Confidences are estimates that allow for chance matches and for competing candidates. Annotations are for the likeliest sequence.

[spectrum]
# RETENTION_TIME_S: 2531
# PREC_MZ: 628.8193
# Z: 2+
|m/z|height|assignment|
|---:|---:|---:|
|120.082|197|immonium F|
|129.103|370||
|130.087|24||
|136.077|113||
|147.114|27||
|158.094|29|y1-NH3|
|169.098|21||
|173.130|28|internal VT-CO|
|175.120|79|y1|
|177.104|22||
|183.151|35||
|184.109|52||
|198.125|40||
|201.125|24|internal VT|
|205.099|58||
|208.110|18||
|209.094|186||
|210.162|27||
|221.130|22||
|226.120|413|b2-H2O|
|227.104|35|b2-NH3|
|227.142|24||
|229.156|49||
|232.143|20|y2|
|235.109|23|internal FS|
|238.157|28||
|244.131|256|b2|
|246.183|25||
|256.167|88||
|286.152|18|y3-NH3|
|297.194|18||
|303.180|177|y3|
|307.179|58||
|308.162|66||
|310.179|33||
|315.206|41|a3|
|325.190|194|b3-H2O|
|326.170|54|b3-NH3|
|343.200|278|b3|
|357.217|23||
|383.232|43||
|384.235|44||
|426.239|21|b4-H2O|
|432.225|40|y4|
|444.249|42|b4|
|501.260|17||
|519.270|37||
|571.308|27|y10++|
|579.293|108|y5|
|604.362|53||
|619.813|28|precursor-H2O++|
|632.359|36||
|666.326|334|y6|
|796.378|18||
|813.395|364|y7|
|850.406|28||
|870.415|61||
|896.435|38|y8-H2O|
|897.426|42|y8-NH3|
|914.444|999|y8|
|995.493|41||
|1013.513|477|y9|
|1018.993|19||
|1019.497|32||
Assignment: DKVTFSFEAGR
Certainty: 0.90
Monoisotopic mass: 1255.6197 Da | From protein: Docking protein 2 (DOK2, O60496) | Taxon: Homo sapiens | Neutral mass: 1255.624 Da | Stretches of unproven order: none

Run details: Organism: Homo sapiens. Proteolysis: trypsin. Fragmentation | HCD.